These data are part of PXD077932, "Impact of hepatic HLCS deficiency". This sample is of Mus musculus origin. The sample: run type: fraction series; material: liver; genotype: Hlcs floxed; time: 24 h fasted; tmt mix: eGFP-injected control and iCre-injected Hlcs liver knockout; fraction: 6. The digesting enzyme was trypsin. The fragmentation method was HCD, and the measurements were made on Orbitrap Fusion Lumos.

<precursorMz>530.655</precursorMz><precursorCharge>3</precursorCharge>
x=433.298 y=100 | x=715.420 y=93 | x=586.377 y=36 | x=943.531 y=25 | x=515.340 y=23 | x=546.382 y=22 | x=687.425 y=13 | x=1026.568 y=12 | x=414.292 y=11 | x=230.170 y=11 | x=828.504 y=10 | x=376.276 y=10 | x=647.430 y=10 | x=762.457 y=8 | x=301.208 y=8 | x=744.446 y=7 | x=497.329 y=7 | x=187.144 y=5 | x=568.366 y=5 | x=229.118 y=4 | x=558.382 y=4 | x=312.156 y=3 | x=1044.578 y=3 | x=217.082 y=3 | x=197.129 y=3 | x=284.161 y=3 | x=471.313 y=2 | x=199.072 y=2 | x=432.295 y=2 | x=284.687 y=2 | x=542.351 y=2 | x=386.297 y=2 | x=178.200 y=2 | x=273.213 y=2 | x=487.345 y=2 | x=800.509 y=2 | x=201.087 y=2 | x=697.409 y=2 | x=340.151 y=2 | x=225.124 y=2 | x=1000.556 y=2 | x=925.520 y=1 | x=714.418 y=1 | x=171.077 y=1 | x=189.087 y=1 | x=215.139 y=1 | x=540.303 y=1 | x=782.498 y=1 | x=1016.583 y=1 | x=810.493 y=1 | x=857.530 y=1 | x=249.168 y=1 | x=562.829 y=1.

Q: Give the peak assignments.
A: y1 +K(tmt) 376.276; y2 +G 433.298; y3 +L 546.382; y4 +T 647.430; y5 +D 762.457; b1 +(tmt)-A 301.208; b2 +L 414.292; b3 +T 515.340; b4 +A 586.377; b5 +E 715.420; b6 +L 828.504; b7 +D 943.531; b8 +T 1044.578; y5-H2O 744.446; y6-H2O 857.530; b3-H2O 497.329; b4-H2O 568.366; b5-H2O 697.409; b6-H2O 810.493; b7-H2O 925.520; b8-H2O 1026.568; a1 273.213; a2 386.297; a3 487.345; a4 558.382; a5 687.425; a6 800.509; a8 1016.583; LT-CO internal 187.144; DT-CO internal 189.087; LT-H2O internal 197.129; DT-H2O internal 199.072; AE internal 201.087; LT internal 215.139; DT internal 217.082; LD internal 229.118; cleaved tag 230.170

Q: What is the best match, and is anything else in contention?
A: (tmt)-ALTAELDTLGK(tmt) [99%]

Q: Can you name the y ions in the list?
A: y1, y2, y3, y4 and y5.

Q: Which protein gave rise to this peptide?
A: 17-beta-hydroxysteroid dehydrogenase 13 (Hsd17b13, Q8VCR2), residues 198 to 208.

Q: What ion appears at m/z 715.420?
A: The peak at m/z 715.420 is assigned to b5, which represents the first 5 residues (ALTAE), charge 1+.

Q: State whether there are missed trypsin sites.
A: There are none.